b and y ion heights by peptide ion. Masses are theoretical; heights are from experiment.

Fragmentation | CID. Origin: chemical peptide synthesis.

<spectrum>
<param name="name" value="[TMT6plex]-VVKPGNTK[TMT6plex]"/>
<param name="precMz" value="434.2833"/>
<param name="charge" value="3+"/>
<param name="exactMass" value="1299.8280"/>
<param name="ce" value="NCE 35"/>
<MZ>239.165 278.705 296.187 324.698 327.231 329.239 355.742 373.224 376.276 412.763 463.287 477.323 486.806 556.402 591.366 648.388 653.455 710.476 745.441</MZ>
<I>4.1 9.6 4.1 2.7 28.8 35.6 71.2 100.0 100.0 72.6 20.5 82.2 16.4 93.2 38.4 41.1 2.7 13.7 26.0</I>
<assignment>"y2++" "b3++" "y3++" "y4++" "b4++" "b1" "b5++" "y5++" "y1" "b6++" "b7++" "y2" "y7++" "b3" "y3" "y4" "b4" "b5" "y5"</assignment>
</spectrum>

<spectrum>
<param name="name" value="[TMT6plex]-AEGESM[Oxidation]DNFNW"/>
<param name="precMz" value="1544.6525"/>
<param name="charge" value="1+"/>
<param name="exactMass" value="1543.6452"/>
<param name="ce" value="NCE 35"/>
<MZ>430.250 487.271 616.314 703.346 850.381 929.346 965.408 1079.451 1115.410 1226.520 1244.452 1340.563</MZ>
<I>2.9 5.7 32.9 17.1 7.1 1.4 88.6 25.7 4.3 52.9 5.7 100.0</I>
<assignment>"b2" "b3" "b4" "b5" "b6" "y7" "b7" "b8" "y9" "b9" "y10" "b10"</assignment>
</spectrum>

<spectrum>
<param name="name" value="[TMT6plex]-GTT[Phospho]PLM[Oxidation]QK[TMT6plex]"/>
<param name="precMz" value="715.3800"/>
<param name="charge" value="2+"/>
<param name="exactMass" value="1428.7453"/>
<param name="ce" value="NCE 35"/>
<MZ>376.276 504.334 569.253 651.370 666.306 779.390 861.507 926.426 1054.484</MZ>
<I>4.0 3.0 10.0 5.0 100.0 2.0 43.0 1.0 1.0</I>
<assignment>"y1" "y2" "b3" "y3" "b4" "b5" "y5" "b6" "b7"</assignment>
</spectrum>

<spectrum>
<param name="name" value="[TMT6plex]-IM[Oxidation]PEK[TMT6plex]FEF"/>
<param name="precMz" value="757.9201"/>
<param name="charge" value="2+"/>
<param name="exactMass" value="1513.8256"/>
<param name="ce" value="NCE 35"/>
<MZ>343.254 400.231 442.197 464.753 490.290 513.279 537.325 586.797 587.342 610.859 675.381 716.385 799.455 928.498 1025.551 1172.586 1220.711</MZ>
<I>47.0 2.0 1.0 1.0 31.0 6.0 15.0 2.0 5.0 44.0 100.0 25.0 26.0 4.0 72.0 30.0 2.0</I>
<assignment>"b1" "y4++" "y3" "y5++" "b2" "y6++" "b5++" "y7++" "b3" "b6++" "b7++" "b4" "y4" "y5" "y6" "y7" "b6"</assignment>
</spectrum>

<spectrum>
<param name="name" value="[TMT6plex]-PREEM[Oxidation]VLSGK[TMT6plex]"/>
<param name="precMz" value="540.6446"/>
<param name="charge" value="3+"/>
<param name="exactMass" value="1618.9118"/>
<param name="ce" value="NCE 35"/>
<MZ>371.208 376.276 433.297 444.726 494.260 504.783 520.329 550.802 594.318 622.829 633.413 732.482</MZ>
<I>16.7 25.0 33.3 25.0 33.3 16.7 100.0 25.0 16.7 16.7 25.0 41.7</I>
<assignment>"b4++" "y1" "y2" "b5++" "b6++" "y7++" "y3" "b7++" "b8++" "b9++" "y4" "y5"</assignment>
</spectrum>

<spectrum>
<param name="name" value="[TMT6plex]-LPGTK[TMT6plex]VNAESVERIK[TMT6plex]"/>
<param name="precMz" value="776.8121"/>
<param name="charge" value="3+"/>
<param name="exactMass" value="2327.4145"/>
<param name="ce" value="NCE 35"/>
<MZ>323.234 343.254 376.276 478.321 480.806 489.360 527.855 584.876 598.376 620.395 637.867 645.461 684.916 687.401 728.432 842.488 916.554 920.538 945.065 955.634 960.604 977.080 993.591 1054.703 1089.646 1160.684 1274.727 1368.825</MZ>
<I>2.0 9.0 11.0 1.0 9.0 6.0 2.0 1.0 2.0 2.0 1.0 3.0 2.0 1.0 4.0 4.0 5.0 13.0 5.0 2.0 3.0 4.0 100.0 2.0 2.0 1.0 1.0 1.0</I>
<assignment>"y3++" "b1" "y1" "b5++" "y6++" "y2" "b6++" "b7++" "b4" "b8++" "y9++" "y3" "b9++" "y10++" "b10++" "b12++" "y12++" "b13++" "y13++" "b5" "y6" "b14++" "y14++" "b6" "y7" "y8" "y9" "b9"</assignment>
</spectrum>

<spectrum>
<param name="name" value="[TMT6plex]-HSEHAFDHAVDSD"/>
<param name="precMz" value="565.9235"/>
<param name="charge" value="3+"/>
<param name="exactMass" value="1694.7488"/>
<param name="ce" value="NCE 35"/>
<MZ>221.077 227.634 292.156 336.104 360.685 367.229 396.204 435.172 453.185 454.261 469.738 488.704 506.209 527.251 557.233 583.304 595.781 621.755 631.299 643.268 665.271 680.833 720.363 738.347 758.295 781.863 791.400 905.364 976.401 1053.495</MZ>
<I>13.5 3.8 1.9 15.4 38.5 9.6 26.9 3.8 3.8 36.5 5.8 13.5 15.4 23.1 51.9 19.2 30.8 15.4 90.4 9.6 5.8 100.0 5.8 71.2 3.8 17.3 3.8 11.5 9.6 5.8</I>
<assignment>"y2" "b2++" "b3++" "y3" "b4++" "b1" "b5++" "y4" "y8++" "b2" "b6++" "y9++" "y5" "b7++" "y10++" "b3" "b8++" "y11++" "b9++" "y6" "y12++" "b10++" "b4" "b11++" "y7" "b12++" "b5" "y8" "y9" "b7"</assignment>
</spectrum>

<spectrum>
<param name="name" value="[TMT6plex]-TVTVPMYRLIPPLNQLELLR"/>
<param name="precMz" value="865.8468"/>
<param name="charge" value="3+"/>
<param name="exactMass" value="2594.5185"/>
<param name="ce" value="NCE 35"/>
<MZ>288.203 331.218 386.240 401.287 430.286 443.261 530.330 531.334 548.330 589.334 596.856 630.402 643.414 645.876 653.398 702.418 709.940 727.455 750.944 771.472 787.991 799.471 856.013 858.496 885.515 913.034 935.043 977.063 983.569 998.599 1021.559 1033.103 1083.627 1095.652 1098.127 1133.161 1154.669 1177.660 1192.705 1211.211 1290.744 1305.789 1403.828 1418.873 1574.974</MZ>
<I>2.0 10.0 2.0 10.0 10.0 1.0 5.0 36.0 6.0 47.0 16.0 45.0 5.0 22.0 2.0 81.0 2.0 4.0 10.0 6.0 5.0 3.0 7.0 1.0 7.0 11.0 1.0 25.0 48.0 6.0 6.0 25.0 46.0 16.0 59.0 52.0 25.0 4.0 100.0 18.0 2.0 12.0 17.0 15.0 2.0</I>
<assignment>"y2" "b1" "y6++" "y3" "b2" "y7++" "y4" "b3" "y9++" "b8++" "y10++" "b4" "y5" "b9++" "y11++" "b10++" "y12++" "b5" "b11++" "y6" "y13++" "b12++" "b13++" "b6" "y7" "b14++" "y15++" "b15++" "y16++" "y8" "b7" "y17++" "y18++" "y9" "b17++" "y19++" "b18++" "b8" "y10" "b19++" "b9" "y11" "b10" "y12" "y13"</assignment>
</spectrum>

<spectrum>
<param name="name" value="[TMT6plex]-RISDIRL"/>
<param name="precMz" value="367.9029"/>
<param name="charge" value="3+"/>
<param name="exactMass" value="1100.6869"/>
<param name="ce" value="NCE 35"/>
<MZ>288.203 302.177 351.211 401.287 516.314</MZ>
<I>16.0 4.0 100.0 30.0 2.0</I>
<assignment>"y2" "y5++" "b4++" "y3" "y4"</assignment>
</spectrum>

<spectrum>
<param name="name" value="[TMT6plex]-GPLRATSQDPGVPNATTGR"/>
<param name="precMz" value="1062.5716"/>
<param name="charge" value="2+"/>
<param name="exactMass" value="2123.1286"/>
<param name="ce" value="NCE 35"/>
<MZ>716.369 969.511 1040.605 1155.632 1408.775</MZ>
<I>2.0 97.0 5.0 100.0 2.0</I>
<assignment>"y7" "y10" "b8" "b9" "b12"</assignment>
</spectrum>

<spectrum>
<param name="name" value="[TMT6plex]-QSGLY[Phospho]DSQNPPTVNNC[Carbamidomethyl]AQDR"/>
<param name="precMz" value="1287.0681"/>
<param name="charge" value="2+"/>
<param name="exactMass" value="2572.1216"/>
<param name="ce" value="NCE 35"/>
<MZ>418.204 445.261 489.242 502.282 587.767 615.366 649.272 763.315 858.396 877.358 973.423 976.427 979.889 1060.455 1077.474 1108.457 1174.527 1188.514 1271.580 1302.557 1385.623 1399.609 1496.662 1513.681 1600.713 1696.778 1715.740 1810.821 1924.864 1958.770</MZ>
<I>2.0 4.0 3.0 6.0 3.0 8.0 6.0 11.0 8.0 22.0 100.0 11.0 1.0 4.0 6.0 4.0 12.0 19.0 98.0 95.0 24.0 9.0 6.0 4.0 70.0 3.0 6.0 6.0 1.0 2.0</I>
<assignment>"y3" "b2" "y4" "b3" "y10++" "b4" "y5" "y6" "b5" "y7" "b6" "y8" "y16++" "b7" "y9" "y19++" "y10" "b8" "y11" "b9" "y12" "b10" "b11" "y13" "y14" "b13" "y15" "b14" "b15" "y16"</assignment>
</spectrum>

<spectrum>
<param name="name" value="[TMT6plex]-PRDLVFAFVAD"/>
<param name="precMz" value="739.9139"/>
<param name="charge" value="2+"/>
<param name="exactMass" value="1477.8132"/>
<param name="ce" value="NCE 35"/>
<MZ>479.290 514.808 588.342 598.351 637.877 669.324 673.395 711.435 810.503 881.477 957.572 1028.609 1175.677 1274.746</MZ>
<I>4.0 36.0 100.0 12.0 77.0 1.0 28.0 7.0 7.0 2.0 5.0 14.0 14.0 2.0</I>
<assignment>"b6++" "b7++" "b8++" "b3" "b9++" "y6" "b10++" "b4" "b5" "y8" "b6" "b7" "b8" "b9"</assignment>
</spectrum>

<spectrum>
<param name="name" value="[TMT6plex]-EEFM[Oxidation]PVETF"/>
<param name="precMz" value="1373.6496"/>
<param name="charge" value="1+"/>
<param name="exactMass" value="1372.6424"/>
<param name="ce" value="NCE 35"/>
<MZ>488.255 592.298 635.324 739.333 782.359 879.412 886.401 978.480 1015.444 1107.523 1208.571</MZ>
<I>30.0 8.0 63.0 3.0 100.0 5.0 14.0 45.0 7.0 98.0 76.0</I>
<assignment>"b2" "y5" "b3" "y6" "b4" "b5" "y7" "b6" "y8" "b7" "b8"</assignment>
</spectrum>